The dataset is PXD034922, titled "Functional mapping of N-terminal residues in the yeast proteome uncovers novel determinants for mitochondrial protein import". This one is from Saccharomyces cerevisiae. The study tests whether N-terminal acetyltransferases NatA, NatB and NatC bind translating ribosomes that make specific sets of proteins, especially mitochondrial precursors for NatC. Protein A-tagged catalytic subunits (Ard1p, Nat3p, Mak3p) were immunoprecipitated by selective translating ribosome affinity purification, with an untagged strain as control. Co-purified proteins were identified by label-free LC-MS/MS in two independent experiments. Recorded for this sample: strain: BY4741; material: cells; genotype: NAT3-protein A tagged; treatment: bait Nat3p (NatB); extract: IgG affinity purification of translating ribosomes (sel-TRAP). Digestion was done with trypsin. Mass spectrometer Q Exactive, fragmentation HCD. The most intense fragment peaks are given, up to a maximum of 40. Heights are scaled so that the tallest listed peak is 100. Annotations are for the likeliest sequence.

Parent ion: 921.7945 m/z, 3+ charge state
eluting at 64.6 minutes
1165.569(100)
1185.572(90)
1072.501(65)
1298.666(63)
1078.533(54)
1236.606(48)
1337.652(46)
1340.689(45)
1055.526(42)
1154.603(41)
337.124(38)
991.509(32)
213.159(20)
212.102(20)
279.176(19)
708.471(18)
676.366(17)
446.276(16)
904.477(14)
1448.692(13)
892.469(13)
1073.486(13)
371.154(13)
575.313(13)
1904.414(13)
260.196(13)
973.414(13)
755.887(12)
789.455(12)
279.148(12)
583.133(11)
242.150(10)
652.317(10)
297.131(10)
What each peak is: y2 +IK (260.196), y3 +W (446.276), y4 +E (575.313), y5 +T (676.366), y6 +L (789.455), y7 +D (904.477), y8 +S (991.509), y9 +S (1078.533), y10 +S (1165.569), y11 +A (1236.606), y12 +T (1337.652), b2 +IV (213.159), b9 (1072.501), b10 +L (1185.572), b11 +I (1298.666), y13-NH3 (1448.692), int. IQ (242.150)
Match: IVMQNGHEYLIQTASSSDLTEWIK (99%)
Mods: none
Molecular formula: C122H191N31O40S
Calculated mass: 2762.3585 Da
Bond coverage: 15 of 23
Source protein: GTPase-activating protein BEM2/IPL2 (BEM2, P39960)
Protein positions: 1918-1941
Measured neutral mass: 2762.362 Da